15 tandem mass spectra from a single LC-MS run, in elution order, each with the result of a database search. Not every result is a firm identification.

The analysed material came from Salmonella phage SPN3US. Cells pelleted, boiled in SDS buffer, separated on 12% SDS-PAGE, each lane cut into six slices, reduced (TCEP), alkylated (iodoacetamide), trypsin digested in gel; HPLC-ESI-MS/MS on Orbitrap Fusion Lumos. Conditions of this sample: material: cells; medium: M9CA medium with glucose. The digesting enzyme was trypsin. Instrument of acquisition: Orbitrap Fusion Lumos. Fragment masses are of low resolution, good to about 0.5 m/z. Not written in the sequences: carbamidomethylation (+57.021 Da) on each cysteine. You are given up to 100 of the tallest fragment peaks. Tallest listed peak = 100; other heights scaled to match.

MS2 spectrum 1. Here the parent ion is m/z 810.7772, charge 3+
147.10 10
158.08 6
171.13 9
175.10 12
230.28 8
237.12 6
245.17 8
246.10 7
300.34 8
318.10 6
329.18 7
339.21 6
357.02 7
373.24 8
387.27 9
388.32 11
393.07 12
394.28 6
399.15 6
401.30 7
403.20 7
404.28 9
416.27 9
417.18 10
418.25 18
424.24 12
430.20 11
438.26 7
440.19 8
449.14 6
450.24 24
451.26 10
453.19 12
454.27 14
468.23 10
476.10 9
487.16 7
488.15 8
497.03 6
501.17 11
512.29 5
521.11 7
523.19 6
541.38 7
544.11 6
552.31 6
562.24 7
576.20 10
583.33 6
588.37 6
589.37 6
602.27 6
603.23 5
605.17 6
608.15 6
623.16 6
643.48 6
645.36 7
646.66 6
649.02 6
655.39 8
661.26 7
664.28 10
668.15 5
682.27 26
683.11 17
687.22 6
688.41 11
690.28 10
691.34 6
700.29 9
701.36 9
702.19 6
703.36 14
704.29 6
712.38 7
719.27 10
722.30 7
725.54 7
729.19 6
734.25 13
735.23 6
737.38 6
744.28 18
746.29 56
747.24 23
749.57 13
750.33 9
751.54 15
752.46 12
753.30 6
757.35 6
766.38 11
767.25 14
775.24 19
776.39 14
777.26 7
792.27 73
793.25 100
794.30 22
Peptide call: unassigned

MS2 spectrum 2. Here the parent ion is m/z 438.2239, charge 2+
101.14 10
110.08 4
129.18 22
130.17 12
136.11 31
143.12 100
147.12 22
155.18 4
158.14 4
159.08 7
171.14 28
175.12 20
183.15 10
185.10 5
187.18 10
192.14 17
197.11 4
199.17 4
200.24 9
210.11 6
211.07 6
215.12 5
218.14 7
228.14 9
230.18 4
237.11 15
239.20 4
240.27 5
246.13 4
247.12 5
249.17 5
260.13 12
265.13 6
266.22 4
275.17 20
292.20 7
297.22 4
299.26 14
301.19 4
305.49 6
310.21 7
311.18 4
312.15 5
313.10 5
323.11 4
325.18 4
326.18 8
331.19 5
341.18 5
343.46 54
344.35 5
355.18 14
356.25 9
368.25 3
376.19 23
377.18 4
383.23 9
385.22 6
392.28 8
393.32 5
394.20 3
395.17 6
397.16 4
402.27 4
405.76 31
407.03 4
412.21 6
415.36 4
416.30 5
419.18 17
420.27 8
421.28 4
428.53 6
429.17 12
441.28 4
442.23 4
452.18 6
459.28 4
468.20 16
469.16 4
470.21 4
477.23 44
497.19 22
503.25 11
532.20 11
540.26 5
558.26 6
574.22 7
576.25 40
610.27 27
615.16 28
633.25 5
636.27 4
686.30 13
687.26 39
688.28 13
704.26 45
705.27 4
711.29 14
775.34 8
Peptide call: AGNTLPM(+15.99)R (prob. 40%); VAEQLCR (prob. 25%); something else (prob. 35%)
Peak labels, taking the likeliest candidate: 101.14 (a2), 129.18 (b2), 175.12 (y1), 215.12 (a3), 326.18 (b4-H2O), 419.18 (y3), 532.20 (y4), 633.25 (y5)

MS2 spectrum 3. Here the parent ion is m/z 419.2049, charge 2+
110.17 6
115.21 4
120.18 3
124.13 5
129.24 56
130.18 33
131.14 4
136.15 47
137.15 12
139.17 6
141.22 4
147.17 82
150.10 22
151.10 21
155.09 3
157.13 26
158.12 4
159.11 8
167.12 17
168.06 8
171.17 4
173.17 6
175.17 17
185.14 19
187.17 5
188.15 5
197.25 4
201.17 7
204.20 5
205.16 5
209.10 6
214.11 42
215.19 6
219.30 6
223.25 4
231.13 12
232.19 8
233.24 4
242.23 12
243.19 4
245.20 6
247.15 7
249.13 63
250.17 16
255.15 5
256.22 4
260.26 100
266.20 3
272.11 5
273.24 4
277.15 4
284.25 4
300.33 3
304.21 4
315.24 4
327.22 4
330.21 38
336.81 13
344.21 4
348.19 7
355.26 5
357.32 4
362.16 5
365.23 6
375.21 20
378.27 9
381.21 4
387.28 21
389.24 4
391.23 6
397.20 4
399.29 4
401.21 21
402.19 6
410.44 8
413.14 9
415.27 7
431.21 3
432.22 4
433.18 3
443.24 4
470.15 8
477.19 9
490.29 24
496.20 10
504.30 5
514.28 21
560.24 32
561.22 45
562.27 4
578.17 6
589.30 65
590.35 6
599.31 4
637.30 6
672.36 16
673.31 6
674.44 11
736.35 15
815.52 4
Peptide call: TM(+15.99)VDDLK (prob. 98%)
Peak labels: 129.24 (y1-H2O), 147.17 (y1), 231.13 (b2-H2O), 242.23 (y2-H2O), 249.13 (b2), 260.26 (y2), 330.21 (b3-H2O), 348.19 (b3), 375.21 (y3), 490.29 (y4), 560.24 (b5-H2O), 578.17 (b5), 589.30 (y5), 590.35 (y5 isotope), 736.35 (y6)

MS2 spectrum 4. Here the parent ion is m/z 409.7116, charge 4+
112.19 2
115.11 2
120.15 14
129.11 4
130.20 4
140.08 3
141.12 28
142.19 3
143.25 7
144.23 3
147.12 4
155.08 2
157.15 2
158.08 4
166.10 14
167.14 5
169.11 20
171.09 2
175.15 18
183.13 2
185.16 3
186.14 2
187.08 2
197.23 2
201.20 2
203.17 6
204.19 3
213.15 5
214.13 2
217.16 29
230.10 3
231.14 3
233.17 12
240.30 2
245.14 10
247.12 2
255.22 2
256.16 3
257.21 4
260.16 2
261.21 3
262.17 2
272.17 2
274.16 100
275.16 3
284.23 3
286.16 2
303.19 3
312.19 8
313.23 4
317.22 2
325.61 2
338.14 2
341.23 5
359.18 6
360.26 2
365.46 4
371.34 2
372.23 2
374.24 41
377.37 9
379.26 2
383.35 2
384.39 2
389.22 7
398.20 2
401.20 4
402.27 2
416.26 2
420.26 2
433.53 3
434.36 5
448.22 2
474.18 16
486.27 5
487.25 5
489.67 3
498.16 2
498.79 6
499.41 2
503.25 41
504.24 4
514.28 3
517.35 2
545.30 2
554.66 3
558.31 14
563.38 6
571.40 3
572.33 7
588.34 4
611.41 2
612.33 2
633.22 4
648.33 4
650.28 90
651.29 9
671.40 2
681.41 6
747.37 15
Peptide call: unknown

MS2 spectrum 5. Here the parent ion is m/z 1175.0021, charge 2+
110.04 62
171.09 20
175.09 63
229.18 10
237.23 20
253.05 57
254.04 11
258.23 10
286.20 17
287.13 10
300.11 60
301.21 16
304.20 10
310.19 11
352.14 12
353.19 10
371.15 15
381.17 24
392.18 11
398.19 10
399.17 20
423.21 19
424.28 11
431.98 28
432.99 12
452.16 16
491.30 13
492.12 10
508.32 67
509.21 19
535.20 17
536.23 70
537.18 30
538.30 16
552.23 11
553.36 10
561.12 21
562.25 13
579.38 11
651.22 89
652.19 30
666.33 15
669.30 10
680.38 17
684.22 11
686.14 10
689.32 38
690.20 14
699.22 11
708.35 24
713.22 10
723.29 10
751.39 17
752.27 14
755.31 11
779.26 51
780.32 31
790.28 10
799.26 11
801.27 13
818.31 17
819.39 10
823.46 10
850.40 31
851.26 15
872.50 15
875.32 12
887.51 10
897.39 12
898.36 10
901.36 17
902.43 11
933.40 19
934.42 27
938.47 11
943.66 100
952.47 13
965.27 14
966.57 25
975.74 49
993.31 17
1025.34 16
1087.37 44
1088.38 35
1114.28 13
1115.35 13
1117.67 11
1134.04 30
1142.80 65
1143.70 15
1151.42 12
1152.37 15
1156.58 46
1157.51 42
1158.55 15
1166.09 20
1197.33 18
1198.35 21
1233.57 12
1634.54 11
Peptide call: unknown

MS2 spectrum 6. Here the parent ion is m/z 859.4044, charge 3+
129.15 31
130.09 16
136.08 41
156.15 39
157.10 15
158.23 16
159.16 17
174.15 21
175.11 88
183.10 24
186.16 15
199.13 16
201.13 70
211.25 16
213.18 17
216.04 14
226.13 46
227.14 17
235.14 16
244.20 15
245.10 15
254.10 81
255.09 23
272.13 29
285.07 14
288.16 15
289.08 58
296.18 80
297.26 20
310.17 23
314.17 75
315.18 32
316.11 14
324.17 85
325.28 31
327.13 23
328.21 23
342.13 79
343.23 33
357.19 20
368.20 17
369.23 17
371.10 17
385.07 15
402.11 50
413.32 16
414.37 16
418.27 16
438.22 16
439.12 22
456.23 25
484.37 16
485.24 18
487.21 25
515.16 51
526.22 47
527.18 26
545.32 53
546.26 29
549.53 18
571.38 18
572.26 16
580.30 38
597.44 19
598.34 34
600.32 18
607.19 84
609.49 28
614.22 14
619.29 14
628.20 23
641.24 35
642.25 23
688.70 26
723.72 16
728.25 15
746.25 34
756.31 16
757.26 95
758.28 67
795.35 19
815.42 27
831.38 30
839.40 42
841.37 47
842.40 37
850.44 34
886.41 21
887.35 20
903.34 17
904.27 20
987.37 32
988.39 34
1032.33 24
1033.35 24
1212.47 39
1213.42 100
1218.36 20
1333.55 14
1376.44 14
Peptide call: EDTPAQKQSKAPVVGWTCSGCNR (prob. 70%); something else (prob. 30%)
Peak labels: 159.16 (immonium W), 175.11 (y1), 272.13 (y2-NH3), 289.08 (y2), 641.24 (b12++), 1032.33 (y18++)

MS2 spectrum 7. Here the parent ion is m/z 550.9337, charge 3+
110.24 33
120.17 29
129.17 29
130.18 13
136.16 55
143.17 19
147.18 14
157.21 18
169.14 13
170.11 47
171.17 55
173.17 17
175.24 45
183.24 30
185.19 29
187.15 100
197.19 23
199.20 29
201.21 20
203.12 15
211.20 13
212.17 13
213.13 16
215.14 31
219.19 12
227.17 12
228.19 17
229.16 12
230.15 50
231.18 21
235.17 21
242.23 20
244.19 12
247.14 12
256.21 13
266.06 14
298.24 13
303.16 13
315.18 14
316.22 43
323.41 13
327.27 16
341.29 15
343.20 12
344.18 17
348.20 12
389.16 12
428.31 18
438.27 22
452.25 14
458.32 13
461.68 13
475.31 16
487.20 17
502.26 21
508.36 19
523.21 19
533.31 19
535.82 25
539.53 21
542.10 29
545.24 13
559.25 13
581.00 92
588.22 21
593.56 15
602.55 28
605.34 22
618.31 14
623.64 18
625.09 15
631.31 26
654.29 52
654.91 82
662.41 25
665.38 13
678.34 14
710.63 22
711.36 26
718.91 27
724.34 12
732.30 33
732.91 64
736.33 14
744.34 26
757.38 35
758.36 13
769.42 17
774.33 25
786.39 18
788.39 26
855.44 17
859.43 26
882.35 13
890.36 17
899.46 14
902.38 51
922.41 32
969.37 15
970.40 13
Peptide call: no reliable match

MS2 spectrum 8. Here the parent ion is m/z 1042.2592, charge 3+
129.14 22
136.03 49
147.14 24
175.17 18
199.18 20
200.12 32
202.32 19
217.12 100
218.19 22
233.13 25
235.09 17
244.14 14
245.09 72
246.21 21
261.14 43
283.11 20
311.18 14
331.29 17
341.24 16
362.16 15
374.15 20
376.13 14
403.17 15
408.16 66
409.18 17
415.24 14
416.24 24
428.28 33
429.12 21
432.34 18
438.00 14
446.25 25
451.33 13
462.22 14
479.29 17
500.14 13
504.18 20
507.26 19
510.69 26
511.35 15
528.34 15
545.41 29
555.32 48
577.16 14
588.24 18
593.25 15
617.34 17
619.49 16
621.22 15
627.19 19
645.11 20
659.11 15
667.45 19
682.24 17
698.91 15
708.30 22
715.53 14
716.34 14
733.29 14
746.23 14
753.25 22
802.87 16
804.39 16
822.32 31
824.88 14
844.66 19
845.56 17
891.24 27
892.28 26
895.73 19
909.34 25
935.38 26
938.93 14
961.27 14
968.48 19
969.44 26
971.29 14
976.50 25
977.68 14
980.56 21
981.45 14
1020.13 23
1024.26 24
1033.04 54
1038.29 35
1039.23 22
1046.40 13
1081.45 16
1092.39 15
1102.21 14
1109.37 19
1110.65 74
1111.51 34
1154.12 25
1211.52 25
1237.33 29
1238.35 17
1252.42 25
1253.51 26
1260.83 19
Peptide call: unidentified

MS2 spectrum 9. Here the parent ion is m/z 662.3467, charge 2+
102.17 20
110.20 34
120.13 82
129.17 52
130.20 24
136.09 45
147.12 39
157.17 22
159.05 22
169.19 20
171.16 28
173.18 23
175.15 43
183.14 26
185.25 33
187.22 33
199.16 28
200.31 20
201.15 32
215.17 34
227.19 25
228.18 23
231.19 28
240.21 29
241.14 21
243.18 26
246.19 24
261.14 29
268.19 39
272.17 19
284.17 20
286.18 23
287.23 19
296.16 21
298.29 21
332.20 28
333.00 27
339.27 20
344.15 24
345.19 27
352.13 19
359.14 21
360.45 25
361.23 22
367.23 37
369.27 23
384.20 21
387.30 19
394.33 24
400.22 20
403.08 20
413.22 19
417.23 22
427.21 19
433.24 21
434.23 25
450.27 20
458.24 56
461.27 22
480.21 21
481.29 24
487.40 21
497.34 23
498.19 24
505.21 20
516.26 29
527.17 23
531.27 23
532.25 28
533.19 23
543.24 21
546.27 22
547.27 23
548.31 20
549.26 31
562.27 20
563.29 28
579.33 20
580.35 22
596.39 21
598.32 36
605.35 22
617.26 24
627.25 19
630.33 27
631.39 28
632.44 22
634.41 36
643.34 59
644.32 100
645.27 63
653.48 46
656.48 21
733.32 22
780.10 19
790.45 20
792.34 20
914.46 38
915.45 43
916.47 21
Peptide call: no reliable match

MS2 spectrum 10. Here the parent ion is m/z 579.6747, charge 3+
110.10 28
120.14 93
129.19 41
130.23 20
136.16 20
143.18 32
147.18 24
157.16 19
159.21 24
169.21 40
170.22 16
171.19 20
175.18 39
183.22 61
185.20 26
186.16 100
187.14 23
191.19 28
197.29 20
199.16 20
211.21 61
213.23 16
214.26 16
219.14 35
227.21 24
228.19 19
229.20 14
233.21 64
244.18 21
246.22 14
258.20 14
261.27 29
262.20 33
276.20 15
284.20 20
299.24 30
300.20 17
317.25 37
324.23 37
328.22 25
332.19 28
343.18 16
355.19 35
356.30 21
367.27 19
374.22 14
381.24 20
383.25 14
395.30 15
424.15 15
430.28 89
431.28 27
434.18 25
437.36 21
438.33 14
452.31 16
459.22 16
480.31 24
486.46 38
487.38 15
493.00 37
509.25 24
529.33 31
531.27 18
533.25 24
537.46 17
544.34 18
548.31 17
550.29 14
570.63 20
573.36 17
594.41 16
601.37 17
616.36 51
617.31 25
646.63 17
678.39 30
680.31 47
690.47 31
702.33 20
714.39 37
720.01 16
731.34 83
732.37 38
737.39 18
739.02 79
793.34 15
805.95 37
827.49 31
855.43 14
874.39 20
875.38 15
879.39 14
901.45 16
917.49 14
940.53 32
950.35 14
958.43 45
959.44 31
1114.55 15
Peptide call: no reliable match

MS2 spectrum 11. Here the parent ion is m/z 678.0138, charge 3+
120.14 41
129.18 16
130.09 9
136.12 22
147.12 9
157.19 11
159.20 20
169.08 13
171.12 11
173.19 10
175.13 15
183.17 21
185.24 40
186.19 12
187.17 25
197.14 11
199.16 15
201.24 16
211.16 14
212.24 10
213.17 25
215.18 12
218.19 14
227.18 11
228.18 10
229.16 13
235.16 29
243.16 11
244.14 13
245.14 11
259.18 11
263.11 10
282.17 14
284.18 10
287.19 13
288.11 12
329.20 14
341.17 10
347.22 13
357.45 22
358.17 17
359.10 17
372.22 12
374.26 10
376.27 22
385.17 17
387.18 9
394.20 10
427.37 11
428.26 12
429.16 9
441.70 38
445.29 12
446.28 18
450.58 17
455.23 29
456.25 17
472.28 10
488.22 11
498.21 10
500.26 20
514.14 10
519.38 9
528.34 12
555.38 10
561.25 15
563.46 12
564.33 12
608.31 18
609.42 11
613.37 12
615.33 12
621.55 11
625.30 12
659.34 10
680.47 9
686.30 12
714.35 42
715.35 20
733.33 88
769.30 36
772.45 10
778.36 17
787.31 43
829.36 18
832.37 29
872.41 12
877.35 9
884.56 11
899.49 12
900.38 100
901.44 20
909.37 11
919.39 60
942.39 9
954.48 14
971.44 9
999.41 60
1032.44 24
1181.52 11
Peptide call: unassigned

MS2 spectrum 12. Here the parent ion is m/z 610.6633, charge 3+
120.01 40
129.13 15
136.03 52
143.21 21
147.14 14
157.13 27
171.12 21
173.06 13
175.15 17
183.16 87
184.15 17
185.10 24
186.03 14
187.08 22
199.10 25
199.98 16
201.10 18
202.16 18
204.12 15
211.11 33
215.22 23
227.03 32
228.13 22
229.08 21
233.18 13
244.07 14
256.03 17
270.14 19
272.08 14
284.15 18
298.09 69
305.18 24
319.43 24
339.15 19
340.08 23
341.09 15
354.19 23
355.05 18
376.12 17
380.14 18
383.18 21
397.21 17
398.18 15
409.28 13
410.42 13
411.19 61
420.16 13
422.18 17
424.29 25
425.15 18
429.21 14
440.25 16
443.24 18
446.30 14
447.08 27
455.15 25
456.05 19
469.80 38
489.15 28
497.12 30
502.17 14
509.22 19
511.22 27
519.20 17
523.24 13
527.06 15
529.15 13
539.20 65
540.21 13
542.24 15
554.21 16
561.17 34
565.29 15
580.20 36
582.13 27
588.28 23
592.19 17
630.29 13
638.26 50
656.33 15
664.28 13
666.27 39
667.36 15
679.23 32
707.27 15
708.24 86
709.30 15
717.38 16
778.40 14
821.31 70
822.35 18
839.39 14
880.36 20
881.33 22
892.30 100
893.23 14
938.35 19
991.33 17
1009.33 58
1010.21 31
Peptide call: no reliable match

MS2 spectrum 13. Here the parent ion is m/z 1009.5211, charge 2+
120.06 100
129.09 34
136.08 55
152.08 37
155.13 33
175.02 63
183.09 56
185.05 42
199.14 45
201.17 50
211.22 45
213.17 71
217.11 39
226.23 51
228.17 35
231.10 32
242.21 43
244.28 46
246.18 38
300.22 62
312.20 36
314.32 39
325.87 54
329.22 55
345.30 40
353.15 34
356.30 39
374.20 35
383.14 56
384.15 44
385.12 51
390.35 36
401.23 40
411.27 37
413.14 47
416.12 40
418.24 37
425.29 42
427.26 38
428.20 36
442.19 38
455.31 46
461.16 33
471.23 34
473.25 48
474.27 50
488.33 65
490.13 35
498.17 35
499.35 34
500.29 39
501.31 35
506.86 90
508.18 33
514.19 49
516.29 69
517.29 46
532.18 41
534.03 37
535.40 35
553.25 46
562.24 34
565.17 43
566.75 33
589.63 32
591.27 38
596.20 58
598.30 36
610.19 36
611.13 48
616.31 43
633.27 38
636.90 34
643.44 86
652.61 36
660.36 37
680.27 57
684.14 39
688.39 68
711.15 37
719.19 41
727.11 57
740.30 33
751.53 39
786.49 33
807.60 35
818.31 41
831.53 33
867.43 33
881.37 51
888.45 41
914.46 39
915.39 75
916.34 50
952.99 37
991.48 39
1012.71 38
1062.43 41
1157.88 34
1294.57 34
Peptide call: unknown

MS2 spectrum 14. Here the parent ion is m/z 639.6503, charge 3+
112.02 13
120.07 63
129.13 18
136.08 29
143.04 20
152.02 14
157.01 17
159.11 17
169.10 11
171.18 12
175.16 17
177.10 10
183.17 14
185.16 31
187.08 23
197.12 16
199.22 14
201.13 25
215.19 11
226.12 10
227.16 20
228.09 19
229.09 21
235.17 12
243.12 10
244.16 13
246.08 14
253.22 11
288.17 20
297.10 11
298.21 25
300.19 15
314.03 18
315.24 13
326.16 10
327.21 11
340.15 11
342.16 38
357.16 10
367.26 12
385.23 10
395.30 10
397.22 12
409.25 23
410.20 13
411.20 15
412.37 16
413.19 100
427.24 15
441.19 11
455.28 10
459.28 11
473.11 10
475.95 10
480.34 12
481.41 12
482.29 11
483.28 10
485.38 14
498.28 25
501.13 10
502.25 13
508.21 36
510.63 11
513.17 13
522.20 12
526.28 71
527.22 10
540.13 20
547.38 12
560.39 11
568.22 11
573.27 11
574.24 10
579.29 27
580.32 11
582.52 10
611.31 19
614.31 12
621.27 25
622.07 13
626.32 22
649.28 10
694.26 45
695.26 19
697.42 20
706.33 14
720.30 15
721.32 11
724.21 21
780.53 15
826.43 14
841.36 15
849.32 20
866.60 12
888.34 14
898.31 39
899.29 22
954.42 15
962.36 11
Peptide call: unknown

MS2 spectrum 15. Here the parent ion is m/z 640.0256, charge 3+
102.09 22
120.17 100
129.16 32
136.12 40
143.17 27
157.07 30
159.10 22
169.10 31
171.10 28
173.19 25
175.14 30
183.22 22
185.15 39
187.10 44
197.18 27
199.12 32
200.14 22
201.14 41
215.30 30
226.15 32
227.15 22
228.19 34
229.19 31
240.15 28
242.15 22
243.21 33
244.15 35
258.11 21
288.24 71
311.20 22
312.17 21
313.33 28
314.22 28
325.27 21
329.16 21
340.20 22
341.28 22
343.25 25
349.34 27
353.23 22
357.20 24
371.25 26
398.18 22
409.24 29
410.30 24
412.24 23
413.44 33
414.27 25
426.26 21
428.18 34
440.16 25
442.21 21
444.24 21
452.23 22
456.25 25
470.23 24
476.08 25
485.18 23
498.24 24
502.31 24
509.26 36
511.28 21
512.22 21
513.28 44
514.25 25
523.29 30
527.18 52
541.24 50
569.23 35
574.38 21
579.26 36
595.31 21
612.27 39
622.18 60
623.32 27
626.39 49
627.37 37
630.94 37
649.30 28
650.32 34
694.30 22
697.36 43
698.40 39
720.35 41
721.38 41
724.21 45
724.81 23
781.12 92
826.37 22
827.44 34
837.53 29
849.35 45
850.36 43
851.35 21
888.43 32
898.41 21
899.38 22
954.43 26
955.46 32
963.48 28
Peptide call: not identified